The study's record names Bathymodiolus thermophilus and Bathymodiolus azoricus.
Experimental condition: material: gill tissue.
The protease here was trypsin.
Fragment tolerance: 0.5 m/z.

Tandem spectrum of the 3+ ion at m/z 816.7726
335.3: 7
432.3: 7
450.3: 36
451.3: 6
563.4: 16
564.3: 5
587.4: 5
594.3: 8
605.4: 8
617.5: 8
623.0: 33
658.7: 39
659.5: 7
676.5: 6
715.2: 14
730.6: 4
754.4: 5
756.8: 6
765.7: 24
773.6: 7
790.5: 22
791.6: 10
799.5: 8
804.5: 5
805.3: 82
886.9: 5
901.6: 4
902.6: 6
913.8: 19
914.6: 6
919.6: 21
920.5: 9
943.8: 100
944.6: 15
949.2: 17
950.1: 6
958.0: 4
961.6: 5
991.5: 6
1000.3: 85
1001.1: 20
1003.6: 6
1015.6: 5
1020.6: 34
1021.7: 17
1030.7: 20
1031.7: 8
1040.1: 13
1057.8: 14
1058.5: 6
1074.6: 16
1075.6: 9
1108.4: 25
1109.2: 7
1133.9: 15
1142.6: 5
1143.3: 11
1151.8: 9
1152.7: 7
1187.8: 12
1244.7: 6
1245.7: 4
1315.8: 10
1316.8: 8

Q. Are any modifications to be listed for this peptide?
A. None.

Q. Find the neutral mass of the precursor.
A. In daltons, 2447.296, from (m/z − 1.00728) × 3.

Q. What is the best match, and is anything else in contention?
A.
  IGTVYAGQNGIIGALTENLIDTSK - 0.99

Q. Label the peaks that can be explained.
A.
m/z 335.3: y3 +TSK
m/z 450.3: y4 +D
m/z 563.4: y5 +I
m/z 676.5: y6 +L
m/z 919.6: y8 +EN
m/z 1020.6: y9 +T
m/z 1133.9: y10 +L
m/z 605.4: b6
m/z 961.6: b10
m/z 1074.6: b11 +I
m/z 1187.8: b12 +I
m/z 623.0: b13++ +G
m/z 1315.8: b14 +A
m/z 658.7: b14++
m/z 715.2: b15++ +L
m/z 765.7: b16++ +T
m/z 943.8: b19++ +ENL
m/z 1000.3: b20++ +I
m/z 1057.8: b21++ +D
m/z 1108.4: b22++ +T
m/z 1151.8: b23++ +S
m/z 432.3: y4-H2O
m/z 901.6: y8-H2O
m/z 902.6: y8-NH3
m/z 1003.6: y9-NH3
m/z 949.2: y19-H2O++
m/z 1030.7: y20-H2O++
m/z 587.4: b6-H2O
m/z 790.5: y7 or b8
m/z 451.3: y4 isotope
m/z 564.3: y5 isotope
m/z 920.5: y8 isotope
m/z 1021.7: y9 isotope
m/z 1075.6: b11 isotope
m/z 1316.8: b14 isotope

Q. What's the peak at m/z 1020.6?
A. m/z 1020.6 represents y9, namely the last 9 residues (TENLIDTSK), charge 1+.

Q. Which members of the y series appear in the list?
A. y3, y4, y5, y6, y8, y9 and y10.

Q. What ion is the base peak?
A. Assignment for m/z 943.8: b19++, i.e. the first 19 residues (IGTVYAGQNGIIGALTENL), charge 2+.